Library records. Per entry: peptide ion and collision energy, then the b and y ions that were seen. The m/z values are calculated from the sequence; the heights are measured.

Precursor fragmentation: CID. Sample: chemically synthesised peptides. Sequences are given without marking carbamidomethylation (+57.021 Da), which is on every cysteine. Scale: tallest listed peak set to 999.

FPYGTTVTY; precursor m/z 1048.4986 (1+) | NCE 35
901.430, 210 y8
867.425, 631 b8
804.377, 175 y7
766.377, 999 b7
667.309, 298 b6
641.314, 70 y6
584.293, 35 y5
566.261, 245 b5
483.245, 35 y4
465.213, 123 b4
408.192, 88 b3

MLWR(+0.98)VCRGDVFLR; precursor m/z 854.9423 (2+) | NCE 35
1534.766, 70 b12
1464.753, 10 y11
1421.682, 20 b11
1278.674, 30 y10
1274.613, 60 b10
1175.545, 709 b9
1121.588, 30 y9
1060.518, 10 b8
1022.520, 30 y8
1003.496, 30 b7
789.422, 20 y12 2+
767.887, 20 b12 2+
732.880, 20 y11 2+
706.388, 100 y6
687.365, 20 b5
649.367, 10 y5
639.840, 40 y10 2+
588.296, 20 b4
561.298, 20 y9 2+
534.340, 999 y4
435.271, 40 y3
431.211, 30 b3
288.203, 10 y2

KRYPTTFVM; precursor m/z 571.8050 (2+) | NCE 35
1014.508, 30 y8
993.552, 60 b8
894.483, 160 b7
858.407, 30 y7
747.415, 50 b6
695.343, 30 y6
646.367, 30 b5
545.319, 20 b4
507.758, 40 y8 2+
497.243, 999 y4
448.267, 310 b3
396.195, 20 y3
374.211, 20 b6 2+
285.203, 20 b2
249.127, 120 y2

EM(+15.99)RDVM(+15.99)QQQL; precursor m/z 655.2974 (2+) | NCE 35
1050.434, 200 b8
1033.510, 90 y8
922.376, 80 b7
877.408, 30 y7
794.317, 130 b6
762.381, 20 y6
663.313, 80 y5
647.282, 390 b5
589.750, 999 b9 2+
548.213, 60 b4
525.721, 100 b8 2+
517.258, 30 y8 2+
516.278, 350 y4
461.691, 40 b7 2+
433.186, 40 b3
388.219, 90 y3
260.160, 120 y2

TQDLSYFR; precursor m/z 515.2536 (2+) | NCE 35
800.394, 999 y6
708.320, 20 b6
685.367, 170 y5
572.283, 310 y4
545.257, 30 b5
485.251, 100 y3
464.730, 40 y7 2+
458.225, 100 b4
345.140, 150 b3
322.187, 70 y2
230.114, 290 b2
175.119, 10 y1

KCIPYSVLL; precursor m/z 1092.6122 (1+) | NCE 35
964.517, 50 y8
961.518, 999 b8
848.433, 809 b7
804.487, 140 y7
749.365, 90 b6
691.403, 609 y6
662.333, 70 b5
402.217, 40 b3

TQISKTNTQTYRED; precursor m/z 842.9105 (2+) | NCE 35
1455.707, 210 y12
1342.623, 440 y11
1266.632, 40 b11
1255.591, 200 y10
1127.496, 999 y9
1103.569, 40 b10
1026.449, 310 y8
1002.521, 60 b9
912.406, 190 y7
874.463, 20 b8
811.358, 120 y6
776.392, 260 b13 2+
773.415, 110 b7
728.357, 440 y12 2+
711.870, 170 b12 2+
683.299, 160 y5
671.815, 100 y11 2+
659.372, 110 b6
633.820, 20 b11 2+
628.299, 120 y10 2+
582.252, 180 y4
558.325, 50 b5
552.288, 20 b10 2+
430.230, 70 b4
419.188, 90 y3
343.198, 110 b3

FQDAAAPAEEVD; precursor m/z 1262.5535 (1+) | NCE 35
1129.516, 659 b11
1030.448, 310 b10
987.427, 30 y10
901.405, 220 b9
872.400, 30 y9
801.362, 40 y8
772.362, 60 b8
730.325, 190 y7
701.325, 10 b7
659.288, 999 y6
604.273, 60 b6

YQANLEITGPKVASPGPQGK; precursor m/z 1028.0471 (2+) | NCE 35
1851.960, 20 b18
1763.965, 40 y18
1692.928, 40 y17
1626.849, 80 b16
1578.885, 90 y16
1569.827, 40 b15
1472.774, 430 b14
1465.801, 370 y15
1385.742, 290 b13
1336.758, 569 y14
1314.705, 180 b12
1223.674, 999 y13
1215.637, 40 b11
1122.627, 809 y12
1065.605, 480 y11
990.489, 80 b9
968.552, 30 y10
954.994, 30 b19 2+
946.515, 50 y19 2+
933.468, 90 b8
926.484, 20 b18 2+
882.486, 549 y18 2+
862.454, 20 b17 2+
846.968, 240 y17 2+
840.457, 140 y9
832.420, 90 b7
789.946, 90 y16 2+
785.417, 20 b15 2+
741.389, 230 y8
733.404, 40 y15 2+
719.336, 90 b6
670.352, 320 y7
668.883, 50 y14 2+
657.856, 20 b12 2+
612.341, 20 y13 2+
590.293, 100 b5
583.320, 759 y6
561.817, 20 y12 2+
486.267, 110 y5
484.780, 10 y10 2+
477.209, 30 b4
429.246, 130 y4
363.166, 10 b3
292.129, 20 b2

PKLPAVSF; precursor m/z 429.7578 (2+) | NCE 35
761.456, 40 y7
693.429, 250 b7
633.361, 190 y6
606.397, 999 b6
520.277, 190 y5
507.329, 60 b5
436.292, 10 b4
423.224, 30 y4
381.231, 20 y7 2+
352.187, 150 y3
347.218, 230 b7 2+
339.239, 170 b3
303.702, 60 b6 2+
254.168, 90 b5 2+
253.118, 909 y2
226.155, 140 b2
166.086, 340 y1

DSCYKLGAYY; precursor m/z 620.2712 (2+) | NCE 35
1058.461, 779 b9
1037.476, 140 y8
895.398, 819 b8
877.445, 849 y7
824.361, 130 b7
767.339, 250 b6
714.382, 569 y6
654.255, 100 b5
586.287, 320 y5
562.758, 90 y9 2+
529.734, 559 b9 2+
526.160, 230 b4
519.242, 959 y8 2+
473.203, 130 y4
448.203, 10 b8 2+
439.226, 20 y7 2+
416.182, 50 y3
363.097, 220 b3
345.145, 999 y2
327.631, 30 b5 2+
203.066, 30 b2
182.081, 170 y1